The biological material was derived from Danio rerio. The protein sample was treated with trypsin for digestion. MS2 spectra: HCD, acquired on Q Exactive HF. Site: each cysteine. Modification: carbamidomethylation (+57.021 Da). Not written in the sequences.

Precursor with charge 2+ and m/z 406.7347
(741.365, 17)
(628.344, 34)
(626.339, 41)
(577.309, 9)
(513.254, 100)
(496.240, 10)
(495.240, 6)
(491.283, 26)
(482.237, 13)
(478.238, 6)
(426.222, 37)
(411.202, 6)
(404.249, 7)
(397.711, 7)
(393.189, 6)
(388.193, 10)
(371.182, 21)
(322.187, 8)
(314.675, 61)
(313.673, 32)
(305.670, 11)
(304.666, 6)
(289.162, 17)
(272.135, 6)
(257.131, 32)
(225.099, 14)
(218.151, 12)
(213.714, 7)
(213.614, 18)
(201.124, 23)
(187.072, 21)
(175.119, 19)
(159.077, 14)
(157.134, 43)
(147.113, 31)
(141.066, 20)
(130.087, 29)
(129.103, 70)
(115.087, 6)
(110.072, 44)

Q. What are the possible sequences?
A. AIHSSVAK
Est. probability: 0.99

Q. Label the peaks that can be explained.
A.
- 129.103: y1-H2O
- 314.675: y6(2+)
- 110.072: imm H
- 157.134: a2
- 628.344: y6
- 147.113: y1
- 130.087: y1-NH3
- 491.283: y5
- 201.124: y2-NH3
- 289.162: b6-H2O(2+)
- 225.099: HS internal
- 218.151: y2
- 305.670: y6-H2O(2+)
- 577.309: b6-H2O
- 322.187: b3
- 404.249: y4
- 478.238: b5-H2O
- 411.202: HSSV internal